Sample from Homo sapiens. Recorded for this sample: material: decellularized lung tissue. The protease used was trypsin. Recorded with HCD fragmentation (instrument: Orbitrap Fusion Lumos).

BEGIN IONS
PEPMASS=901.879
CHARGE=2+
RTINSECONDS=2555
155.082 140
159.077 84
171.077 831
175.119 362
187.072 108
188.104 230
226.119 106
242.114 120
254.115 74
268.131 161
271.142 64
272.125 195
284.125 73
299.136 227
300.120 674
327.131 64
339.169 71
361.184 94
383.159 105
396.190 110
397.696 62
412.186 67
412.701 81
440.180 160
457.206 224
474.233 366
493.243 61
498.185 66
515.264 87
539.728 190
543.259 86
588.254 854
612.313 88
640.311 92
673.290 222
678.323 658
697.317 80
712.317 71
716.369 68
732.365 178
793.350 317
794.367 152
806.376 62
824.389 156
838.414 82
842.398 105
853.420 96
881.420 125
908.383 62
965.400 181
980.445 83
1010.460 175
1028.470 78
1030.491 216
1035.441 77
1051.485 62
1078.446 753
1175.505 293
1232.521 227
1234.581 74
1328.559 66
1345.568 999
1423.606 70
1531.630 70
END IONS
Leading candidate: GTP[Oxidation]GEP[Oxidation]GPP[Oxidation]GDDGFP[Oxidation]GER (0.90)
Mods: oxidation on P3, oxidation on P6, oxidation on P9 and oxidation on P15
Chemical formula: C74H107N21O32
From protein: Collagen alpha-4(IV) chain (COL4A4, P53420)
Location: 972-989
Measured neutral mass: 1801.743 Da
Order not shown by the fragments: G1-T2, G4-E5, G13-F14, G16-E17
Assignments: 1345.568: y13, 588.254: y11++, 171.077: P[Oxidation]G internal, 1078.446: y10, 300.120: P[Oxidation]GE internal, 678.323: y6, 474.233: y4, 175.119: y1, 793.350: y7, 1175.505: y11, 1232.521: y12, 457.206: y4-NH3, 673.290: y13++, 272.125: b3, 539.728: y10++, 965.400: y9, 268.131: P[Oxidation]GP internal, 440.180: b5-H2O, 155.082: GP internal, 187.072: GE internal, 383.159: PP[Oxidation]GD internal, 361.184: y3, 159.077: b2, 254.115: b3-H2O, 1531.630: y15, 498.185: PP[Oxidation]GDD internal, 908.383: y8